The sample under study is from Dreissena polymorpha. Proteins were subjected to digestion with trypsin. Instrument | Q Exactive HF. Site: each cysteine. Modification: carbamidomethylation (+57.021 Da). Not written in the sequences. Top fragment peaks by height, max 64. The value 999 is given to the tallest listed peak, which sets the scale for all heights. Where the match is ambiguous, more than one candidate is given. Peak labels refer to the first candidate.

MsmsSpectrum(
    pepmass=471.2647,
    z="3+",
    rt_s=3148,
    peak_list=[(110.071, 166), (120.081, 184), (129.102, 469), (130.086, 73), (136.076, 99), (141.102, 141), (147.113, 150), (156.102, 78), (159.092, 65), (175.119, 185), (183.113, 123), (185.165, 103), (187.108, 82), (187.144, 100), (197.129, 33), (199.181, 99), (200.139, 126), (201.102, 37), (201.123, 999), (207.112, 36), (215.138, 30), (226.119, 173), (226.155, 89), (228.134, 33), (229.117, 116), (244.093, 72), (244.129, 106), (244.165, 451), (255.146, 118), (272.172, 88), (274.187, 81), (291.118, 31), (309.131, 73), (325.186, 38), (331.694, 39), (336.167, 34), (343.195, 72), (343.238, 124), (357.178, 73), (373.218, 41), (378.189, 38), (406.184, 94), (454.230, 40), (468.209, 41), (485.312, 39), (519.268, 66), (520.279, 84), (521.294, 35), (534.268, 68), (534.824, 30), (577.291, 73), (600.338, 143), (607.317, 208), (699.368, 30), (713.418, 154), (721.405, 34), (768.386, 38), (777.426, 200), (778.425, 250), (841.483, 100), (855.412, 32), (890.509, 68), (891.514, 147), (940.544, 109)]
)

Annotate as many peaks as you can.
- y1, 147.113
- y2, 244.165
- y4, 485.312
- y5, 600.338
- y6, 713.418
- y7, 841.483
- y8, 940.544
- y9(2+), 534.824
- b2, 229.117
- b6, 699.368
- y1-H2O, 129.102
- y1-NH3, 130.086
- y2-H2O, 226.155
- b4-H2O, 454.230
- b9-H2O(2+), 519.268
- a2, 201.123
- DKV internal, 343.195
- QID internal, 357.178

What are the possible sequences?
DLDKVQIDQLPK - almost certain, 99%
Another precursor seems to contribute: LPNGHLGISFTPR [z=3] - y1 175.119, y2 272.172, b3 325.186, y3 373.218, y5 607.317, y7 777.426, y8 890.509